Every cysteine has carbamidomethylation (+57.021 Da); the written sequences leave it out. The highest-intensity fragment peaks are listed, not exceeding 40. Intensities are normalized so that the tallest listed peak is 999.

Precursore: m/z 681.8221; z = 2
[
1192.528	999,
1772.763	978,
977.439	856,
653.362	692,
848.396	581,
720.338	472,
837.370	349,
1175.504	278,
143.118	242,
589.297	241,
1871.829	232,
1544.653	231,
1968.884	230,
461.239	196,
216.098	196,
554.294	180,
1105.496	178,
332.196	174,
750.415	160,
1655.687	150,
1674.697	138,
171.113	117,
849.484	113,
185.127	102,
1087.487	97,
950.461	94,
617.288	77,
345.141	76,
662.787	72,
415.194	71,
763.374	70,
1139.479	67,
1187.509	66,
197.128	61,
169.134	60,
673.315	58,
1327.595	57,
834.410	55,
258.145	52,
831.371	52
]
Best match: GISQEQMQEFR(+10.01) (confidence 99%)
PTMs: a heavy SILAC label on R11
Calculated mass: 1361.6273 Da
Mass error: +1.7 ppm
Bonds covered: 9 of 10
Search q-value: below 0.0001
Neutral mass: 1361.630 Da
Interpreted peaks:
* 185.127 = y1 +R(+10.01)
* 332.196 = y2 +F
* 461.239 = y3 +E
* 589.297 = y4 +Q
* 720.338 = y5 +M
* 848.396 = y6 +Q
* 977.439 = y7 +E
* 1105.496 = y8 +Q
* 1192.528 = y9 +S
* 171.113 = b2 +GI
* 258.145 = b3 +S
* 831.371 = y6-NH3
* 1087.487 = y8-H2O
* 1175.504 = y9-NH3
* 143.118 = a2
* 216.098 = SQ internal
* 345.141 = SQE internal

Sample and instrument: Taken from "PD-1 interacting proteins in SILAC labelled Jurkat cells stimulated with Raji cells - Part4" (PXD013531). Organism of origin: Homo sapiens. Digestion enzyme: trypsin. Note that the instrument was Orbitrap Fusion Lumos. Charge deconvolution was applied to those fragments whose charge was readable.